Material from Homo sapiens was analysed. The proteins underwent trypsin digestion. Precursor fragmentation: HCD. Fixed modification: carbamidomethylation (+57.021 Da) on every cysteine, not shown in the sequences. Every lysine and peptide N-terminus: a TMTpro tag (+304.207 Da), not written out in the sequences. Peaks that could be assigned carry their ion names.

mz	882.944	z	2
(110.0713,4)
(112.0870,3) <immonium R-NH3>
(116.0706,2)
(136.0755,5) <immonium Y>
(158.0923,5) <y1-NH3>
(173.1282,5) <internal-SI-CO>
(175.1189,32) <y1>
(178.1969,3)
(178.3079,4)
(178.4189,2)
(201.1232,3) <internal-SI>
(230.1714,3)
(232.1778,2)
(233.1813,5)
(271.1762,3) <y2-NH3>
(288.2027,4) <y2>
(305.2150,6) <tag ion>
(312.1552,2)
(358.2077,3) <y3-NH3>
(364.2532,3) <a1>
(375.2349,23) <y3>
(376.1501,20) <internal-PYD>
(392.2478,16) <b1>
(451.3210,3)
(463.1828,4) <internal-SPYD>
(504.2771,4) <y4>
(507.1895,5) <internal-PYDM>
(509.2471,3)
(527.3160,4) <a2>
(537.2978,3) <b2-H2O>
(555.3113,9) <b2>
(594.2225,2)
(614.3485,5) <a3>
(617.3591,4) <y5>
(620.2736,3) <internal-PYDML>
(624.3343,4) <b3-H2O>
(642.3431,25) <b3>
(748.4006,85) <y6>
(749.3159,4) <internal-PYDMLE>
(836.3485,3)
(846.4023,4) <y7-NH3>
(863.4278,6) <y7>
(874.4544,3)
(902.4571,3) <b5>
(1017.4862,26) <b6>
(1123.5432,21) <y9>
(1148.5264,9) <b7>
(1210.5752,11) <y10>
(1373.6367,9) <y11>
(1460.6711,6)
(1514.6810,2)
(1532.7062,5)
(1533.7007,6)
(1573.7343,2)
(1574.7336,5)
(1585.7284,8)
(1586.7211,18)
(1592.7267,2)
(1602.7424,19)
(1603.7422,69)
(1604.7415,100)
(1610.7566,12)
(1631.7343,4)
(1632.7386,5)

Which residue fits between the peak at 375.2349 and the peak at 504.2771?
Spacing 129.0422 -> glutamate (E), residue mass 129.0426.

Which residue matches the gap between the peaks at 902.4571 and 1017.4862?
The step is 115.0291; aspartate (D) has residue mass 115.0269 and matches it.

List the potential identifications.
SYSPYDMLESIR 99%